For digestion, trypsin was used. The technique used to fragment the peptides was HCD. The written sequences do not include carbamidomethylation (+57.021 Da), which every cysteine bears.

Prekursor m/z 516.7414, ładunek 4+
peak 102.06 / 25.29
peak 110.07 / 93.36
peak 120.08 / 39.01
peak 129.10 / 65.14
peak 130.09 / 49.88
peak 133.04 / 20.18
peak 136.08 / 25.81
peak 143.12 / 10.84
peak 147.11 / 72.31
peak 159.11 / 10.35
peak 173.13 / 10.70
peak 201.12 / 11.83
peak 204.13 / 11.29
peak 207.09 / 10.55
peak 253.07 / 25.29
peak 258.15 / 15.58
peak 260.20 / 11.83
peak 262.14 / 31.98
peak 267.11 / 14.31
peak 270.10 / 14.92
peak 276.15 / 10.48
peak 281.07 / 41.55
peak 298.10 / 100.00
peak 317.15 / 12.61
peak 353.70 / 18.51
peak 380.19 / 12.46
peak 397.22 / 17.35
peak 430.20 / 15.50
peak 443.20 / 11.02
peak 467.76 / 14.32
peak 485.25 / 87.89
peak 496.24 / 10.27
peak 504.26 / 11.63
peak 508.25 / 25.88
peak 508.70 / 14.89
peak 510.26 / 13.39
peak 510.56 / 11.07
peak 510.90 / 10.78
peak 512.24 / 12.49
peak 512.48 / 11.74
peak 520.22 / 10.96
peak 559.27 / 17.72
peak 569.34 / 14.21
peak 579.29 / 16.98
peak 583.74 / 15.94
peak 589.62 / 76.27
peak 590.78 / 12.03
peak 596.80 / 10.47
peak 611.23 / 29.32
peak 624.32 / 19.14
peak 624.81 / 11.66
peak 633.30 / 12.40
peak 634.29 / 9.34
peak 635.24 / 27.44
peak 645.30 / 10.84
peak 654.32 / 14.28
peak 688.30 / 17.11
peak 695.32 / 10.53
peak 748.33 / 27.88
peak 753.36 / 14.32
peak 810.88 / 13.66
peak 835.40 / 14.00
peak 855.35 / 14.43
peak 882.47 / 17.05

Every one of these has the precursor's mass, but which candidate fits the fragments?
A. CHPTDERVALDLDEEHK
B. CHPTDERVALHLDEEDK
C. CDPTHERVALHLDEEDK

B

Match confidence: 99%
Annotated peaks:
147.11 → y1
262.14 → y2
520.22 → y4
748.33 → y6
443.20 → y7++
485.25 → y12+++
835.40 → y14++
589.62 → y15+++
298.10 → b2
611.23 → b5
129.10 → y1-H2O
130.09 → y1-NH3
133.04 → a1
270.10 → a2
512.24 → prec-H2O++++
512.48 → prec-NH3++++
102.06 → imm(E)
110.07 → imm(H)